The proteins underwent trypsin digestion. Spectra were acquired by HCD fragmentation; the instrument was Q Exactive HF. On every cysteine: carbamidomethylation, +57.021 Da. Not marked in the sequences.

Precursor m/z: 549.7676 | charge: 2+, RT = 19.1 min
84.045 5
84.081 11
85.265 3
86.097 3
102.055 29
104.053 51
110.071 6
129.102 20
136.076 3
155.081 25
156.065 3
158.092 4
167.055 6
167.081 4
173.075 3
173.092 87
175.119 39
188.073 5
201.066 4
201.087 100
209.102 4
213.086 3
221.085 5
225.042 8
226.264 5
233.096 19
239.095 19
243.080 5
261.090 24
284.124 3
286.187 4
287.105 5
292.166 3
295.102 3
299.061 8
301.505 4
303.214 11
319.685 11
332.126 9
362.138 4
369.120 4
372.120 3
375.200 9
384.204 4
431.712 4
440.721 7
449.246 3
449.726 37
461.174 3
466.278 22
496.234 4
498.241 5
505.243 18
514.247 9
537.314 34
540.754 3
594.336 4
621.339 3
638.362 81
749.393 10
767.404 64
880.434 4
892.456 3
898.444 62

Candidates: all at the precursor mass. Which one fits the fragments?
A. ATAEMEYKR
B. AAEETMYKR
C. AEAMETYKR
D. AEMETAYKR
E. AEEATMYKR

Candidate D. The counts of b and y ions that match are 5 for A, 4 for B, 7 for C, 14 for D and 7 for E.

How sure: 99%
What each peak is:
imm(E-H2O): 84.045
imm(K-NH3): 84.081
imm(E): 102.055
imm(M): 104.053
imm(Y): 136.076
y1-NH3: 158.092
a2: 173.092
y1: 175.119
b2: 201.087
internal EM-CO: 233.096
internal EM-H2O: 243.080
internal EM: 261.090
y2-NH3: 286.187
internal YK: 292.166
y2: 303.214
y5^2: 319.685
b3: 332.126
internal MET: 362.138
y6-H2O^2: 375.200
y6^2: 384.204
y7-H2O^2: 440.721
y3-NH3: 449.246
y7^2: 449.726
b4: 461.174
y3: 466.278
y8-H2O^2: 505.243
y8^2: 514.247
y4: 537.314
y5-NH3: 621.339
y5: 638.362
y6-H2O: 749.393
y6: 767.404
y7-H2O: 880.434
y7: 898.444